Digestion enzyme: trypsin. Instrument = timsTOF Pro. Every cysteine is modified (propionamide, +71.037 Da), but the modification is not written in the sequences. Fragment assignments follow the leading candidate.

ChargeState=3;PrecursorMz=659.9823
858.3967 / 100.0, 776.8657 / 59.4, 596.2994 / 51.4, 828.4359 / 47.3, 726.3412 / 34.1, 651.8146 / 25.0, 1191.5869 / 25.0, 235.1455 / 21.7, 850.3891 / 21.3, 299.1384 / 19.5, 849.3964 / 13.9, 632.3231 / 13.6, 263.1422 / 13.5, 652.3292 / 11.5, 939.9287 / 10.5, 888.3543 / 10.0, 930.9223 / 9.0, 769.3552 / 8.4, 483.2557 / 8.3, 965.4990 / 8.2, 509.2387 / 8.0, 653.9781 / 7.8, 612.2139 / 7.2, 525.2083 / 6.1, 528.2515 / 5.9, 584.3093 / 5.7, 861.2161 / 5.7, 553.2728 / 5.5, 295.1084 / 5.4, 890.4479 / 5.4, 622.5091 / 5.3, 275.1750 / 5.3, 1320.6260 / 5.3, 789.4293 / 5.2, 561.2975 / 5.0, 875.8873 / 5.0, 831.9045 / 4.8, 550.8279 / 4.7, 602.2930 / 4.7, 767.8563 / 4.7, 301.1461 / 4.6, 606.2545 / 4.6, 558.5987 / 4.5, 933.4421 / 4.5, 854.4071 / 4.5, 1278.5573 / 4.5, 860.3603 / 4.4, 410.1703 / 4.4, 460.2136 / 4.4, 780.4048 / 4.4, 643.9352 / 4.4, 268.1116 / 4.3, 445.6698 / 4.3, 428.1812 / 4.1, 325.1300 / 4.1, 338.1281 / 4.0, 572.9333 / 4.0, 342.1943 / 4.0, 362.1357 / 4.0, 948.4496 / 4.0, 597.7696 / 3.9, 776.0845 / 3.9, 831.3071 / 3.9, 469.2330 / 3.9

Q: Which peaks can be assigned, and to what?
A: 275.18 y2+ | 632.32 y5+ | 828.44 y7+ | 965.50 y8+ | 483.26 y8++ | 1191.59 y10+ | 596.30 y10++ | 1320.63 y11+ | 726.34 y12++ | 776.87 y13++ | 858.40 y14++ | 939.93 y15++ | 263.14 b2+ | 651.81 y11-H2O++ | 767.86 y13-H2O++ | 849.40 y14-H2O++ | 930.92 y15-H2O++ | 509.24 b4-H2O+ | 235.15 a2+ | 653.98 precursor-H2O+++ | 362.14 internal TME | 410.17 internal YYT-H2O | 428.18 internal YYT

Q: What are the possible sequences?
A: VYYTMEPEHPVGNWQK
Certainty: 99%
Next best: -

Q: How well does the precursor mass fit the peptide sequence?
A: The calculated m/z equals 659.9770; accordingly, the error equals +8.1 ppm.

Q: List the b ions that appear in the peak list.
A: b2.

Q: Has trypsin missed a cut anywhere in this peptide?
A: No missed sites.